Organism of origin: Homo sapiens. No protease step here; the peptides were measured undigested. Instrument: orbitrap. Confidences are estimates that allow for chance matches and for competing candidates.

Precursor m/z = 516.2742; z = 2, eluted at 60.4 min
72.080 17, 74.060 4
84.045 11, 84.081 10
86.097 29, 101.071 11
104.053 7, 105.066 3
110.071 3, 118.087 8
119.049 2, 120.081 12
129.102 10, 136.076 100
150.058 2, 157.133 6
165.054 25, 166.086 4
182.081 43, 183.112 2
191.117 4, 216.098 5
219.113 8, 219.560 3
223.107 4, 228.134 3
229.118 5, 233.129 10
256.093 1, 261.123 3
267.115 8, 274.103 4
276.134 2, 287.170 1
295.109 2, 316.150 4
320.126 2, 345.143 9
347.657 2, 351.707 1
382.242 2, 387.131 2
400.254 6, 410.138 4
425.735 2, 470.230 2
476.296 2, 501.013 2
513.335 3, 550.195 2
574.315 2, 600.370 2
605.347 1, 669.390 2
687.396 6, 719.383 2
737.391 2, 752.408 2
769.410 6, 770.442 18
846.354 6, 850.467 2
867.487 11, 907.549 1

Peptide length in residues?
9 residues.

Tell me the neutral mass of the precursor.
1030.534 Da [(m/z − 1.00728) × 2].

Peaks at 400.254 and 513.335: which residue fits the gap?
A residue mass of 113.084, that of leucine or isoleucine (L/I), matches the observed gap of 113.081.

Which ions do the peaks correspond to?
{"y1 +Y": 182.081, "y2 +Y": 345.143, "b3 +TGK": 287.170, "b4 +L": 400.254, "b5 +I": 513.335, "b6 +S": 600.370, "b7 +S": 687.396, "b8 +Y": 850.467, "b8(2+)": 425.735, "b4-H2O": 382.242, "b7-H2O": 669.390, "a1": 74.060, "immonium K-NH3": 84.081, "immonium L/I": 86.097, "immonium Y": 136.076}

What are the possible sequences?
TGKLISSYY
ID confidence: firm, 99%

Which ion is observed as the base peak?
You are looking at immonium Y at m/z 136.076, which corresponds to the immonium ion of tyrosine.